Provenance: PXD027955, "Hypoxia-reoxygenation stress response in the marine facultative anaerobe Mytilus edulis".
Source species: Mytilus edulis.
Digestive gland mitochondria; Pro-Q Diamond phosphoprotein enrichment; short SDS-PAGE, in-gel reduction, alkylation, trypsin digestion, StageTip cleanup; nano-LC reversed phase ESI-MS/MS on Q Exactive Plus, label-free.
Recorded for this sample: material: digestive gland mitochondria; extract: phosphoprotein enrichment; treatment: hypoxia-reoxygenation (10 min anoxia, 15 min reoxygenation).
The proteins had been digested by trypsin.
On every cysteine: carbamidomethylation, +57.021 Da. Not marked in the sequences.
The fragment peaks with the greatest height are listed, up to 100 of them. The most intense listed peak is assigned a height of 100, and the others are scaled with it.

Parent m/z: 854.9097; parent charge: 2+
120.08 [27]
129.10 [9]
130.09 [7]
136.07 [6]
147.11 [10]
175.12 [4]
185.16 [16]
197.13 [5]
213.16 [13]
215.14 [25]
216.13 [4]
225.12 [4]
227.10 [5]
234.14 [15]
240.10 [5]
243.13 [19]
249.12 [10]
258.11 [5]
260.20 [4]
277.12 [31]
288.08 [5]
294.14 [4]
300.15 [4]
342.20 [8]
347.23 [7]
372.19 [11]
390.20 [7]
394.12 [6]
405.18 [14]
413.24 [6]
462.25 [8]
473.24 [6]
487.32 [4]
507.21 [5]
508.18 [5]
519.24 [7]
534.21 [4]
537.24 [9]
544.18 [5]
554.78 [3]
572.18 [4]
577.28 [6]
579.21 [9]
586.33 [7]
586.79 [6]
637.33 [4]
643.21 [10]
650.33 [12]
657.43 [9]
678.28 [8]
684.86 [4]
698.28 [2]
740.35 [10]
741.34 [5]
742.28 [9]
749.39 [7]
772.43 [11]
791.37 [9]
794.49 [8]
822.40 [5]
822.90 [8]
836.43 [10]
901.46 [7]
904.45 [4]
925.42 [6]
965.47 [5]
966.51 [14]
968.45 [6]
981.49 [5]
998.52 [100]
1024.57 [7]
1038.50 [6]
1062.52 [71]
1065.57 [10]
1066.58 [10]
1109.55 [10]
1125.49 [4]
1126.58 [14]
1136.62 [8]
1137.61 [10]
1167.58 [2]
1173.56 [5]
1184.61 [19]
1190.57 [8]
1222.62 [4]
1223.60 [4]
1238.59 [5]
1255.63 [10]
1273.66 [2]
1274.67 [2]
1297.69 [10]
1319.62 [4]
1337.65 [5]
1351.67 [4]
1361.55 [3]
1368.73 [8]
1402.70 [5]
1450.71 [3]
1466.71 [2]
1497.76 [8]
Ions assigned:
  998.52 y(9)-CH4SO
  1062.52 y(9)
  120.08 imm F
  215.14 a(2)
  243.13 b(2)
  1126.58 y(10)-CH4SO
  405.18 int FEQ
  650.33 y(5)
  772.43 y(7)-CH4SO
  372.19 b(3)-H2O
  836.43 y(7)
  1255.63 y(11)-CH4SO
  537.24 y(4)
  1190.57 y(10)
  749.39 y(6)
  901.46 y(8)-CH4SO
  586.33 y(5)-CH4SO
  390.20 b(3)
  519.24 b(4)
  586.79 y(10)-H2O^2
  473.24 y(4)-CH4SO
  1173.56 y(10)-NH3
  965.47 y(8)
  1319.62 y(11)
  175.12 y(1)
  225.12 b(2)-H2O
Candidates, best first: {"EIFEQPESVINTM[+15.9949]R": "almost certain"}
Mods: oxidation on M13
Precursor mass error: -5.2 ppm
Intensity explained: 44%
Backbone bonds with an ion: 10 of 13
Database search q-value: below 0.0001
Species: Mytilus edulis
Stretches of unproven order: E1-I2, N11-M13
Probably mixed in: LVEALCTEHGINLLK/2 at m/z 855.47, with y(1) 147.11, b(2) 213.16, y(2) 260.20, b(3) 342.20, y(4) 487.32, y(6) 657.43, y(9) 1024.57, y(10) 1184.61, b(11) 1223.60, y(11) 1297.69, b(12) 1337.65, y(12) 1368.73, y(13) 1497.76